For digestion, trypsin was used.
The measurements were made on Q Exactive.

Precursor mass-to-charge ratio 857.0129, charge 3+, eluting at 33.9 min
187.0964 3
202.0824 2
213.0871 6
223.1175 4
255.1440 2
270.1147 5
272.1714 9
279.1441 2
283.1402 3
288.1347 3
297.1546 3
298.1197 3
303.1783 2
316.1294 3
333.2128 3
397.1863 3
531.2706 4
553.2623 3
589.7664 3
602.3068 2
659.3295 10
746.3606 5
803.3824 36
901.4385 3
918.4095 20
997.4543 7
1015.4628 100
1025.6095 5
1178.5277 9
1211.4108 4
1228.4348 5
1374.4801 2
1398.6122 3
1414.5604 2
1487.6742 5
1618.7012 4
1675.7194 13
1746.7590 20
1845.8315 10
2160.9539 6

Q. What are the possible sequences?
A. NSVGYGC[+57.0215]DC[+57.0215]SAGYYPDGSGAC[+57.0215]VPR
Estimated probability: 99%

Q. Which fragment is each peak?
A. 202.0824 b2, 213.0871 int. PD, 255.1440 y2-NH3, 272.1714 y2, 283.1402 b3-H2O, 531.2706 y4, 589.7664 y11++, 602.3068 y5, 659.3295 y6, 746.3606 y7, 803.3824 y8, 918.4095 y9, 997.4543 y10-H2O, 1015.4628 y10, 1178.5277 y11, 1211.4108 b12-NH3, 1228.4348 b12, 1374.4801 b13-NH3, 1398.6122 y13